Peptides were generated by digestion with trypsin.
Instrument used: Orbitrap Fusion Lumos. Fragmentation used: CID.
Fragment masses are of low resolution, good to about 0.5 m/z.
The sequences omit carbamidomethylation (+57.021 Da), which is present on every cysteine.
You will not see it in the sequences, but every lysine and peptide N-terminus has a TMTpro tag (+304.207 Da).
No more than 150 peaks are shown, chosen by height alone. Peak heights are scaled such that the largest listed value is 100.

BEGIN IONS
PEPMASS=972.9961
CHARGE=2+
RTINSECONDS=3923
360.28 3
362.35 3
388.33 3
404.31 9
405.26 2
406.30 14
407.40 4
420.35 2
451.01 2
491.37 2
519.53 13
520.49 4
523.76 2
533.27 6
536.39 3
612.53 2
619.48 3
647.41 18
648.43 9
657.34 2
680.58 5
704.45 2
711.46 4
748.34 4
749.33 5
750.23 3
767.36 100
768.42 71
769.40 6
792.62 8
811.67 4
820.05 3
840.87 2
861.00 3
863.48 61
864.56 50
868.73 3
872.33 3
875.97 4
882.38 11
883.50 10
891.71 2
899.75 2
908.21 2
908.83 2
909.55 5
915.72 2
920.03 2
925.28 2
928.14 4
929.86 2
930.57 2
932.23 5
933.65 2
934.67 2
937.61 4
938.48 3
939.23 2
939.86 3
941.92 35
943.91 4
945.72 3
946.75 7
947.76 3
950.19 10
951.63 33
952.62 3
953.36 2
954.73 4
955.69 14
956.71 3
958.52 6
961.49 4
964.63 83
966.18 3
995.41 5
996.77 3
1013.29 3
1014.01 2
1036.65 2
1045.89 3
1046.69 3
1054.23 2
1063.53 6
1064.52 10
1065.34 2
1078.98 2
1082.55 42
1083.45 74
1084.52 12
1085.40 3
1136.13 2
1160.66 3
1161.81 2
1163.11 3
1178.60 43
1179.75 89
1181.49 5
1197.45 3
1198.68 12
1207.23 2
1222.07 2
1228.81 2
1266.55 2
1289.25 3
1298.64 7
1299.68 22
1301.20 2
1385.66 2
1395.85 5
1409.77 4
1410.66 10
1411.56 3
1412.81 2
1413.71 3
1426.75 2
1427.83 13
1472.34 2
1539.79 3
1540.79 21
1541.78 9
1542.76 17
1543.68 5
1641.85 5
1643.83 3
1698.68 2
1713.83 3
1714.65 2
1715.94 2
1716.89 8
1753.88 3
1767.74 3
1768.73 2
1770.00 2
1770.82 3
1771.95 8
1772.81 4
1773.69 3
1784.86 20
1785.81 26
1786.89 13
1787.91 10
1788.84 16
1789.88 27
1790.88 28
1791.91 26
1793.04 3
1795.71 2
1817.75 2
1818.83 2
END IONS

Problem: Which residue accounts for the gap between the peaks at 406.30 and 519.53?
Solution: The step is 113.23; leucine or isoleucine (L/I) has residue mass 113.08 and matches it.

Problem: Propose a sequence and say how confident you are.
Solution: TLQTDSIDSFETQR
P(correct): 0.99

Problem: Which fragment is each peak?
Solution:
* 404.31 = y3
* 533.27 = y4
* 767.36 = y6
* 882.38 = y7
* 995.41 = y8
* 1082.55 = y9
* 1197.45 = y10
* 1298.64 = y11
* 1539.79 = y13
* 406.30 = b1
* 519.53 = b2
* 647.41 = b3
* 863.48 = b5
* 1063.53 = b7
* 1178.60 = b8
* 1412.81 = b10
* 1541.78 = b11
* 749.33 = y6-H2O
* 1064.52 = y9-H2O
* 1160.66 = b8-H2O
* 1753.88 = b13-NH3
* 491.37 = a2
* 619.48 = a3
* 405.26 = y3 iso1
* 407.40 = b1 iso1
* 520.49 = b2 iso1
* 648.43 = b3 iso1
* 750.23 = y6-H2O iso1
* 1065.34 = y9-H2O iso1
* 1161.81 = b8-H2O iso1

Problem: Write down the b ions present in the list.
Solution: b1, b2, b3, b5, b7, b8, b10 and b11.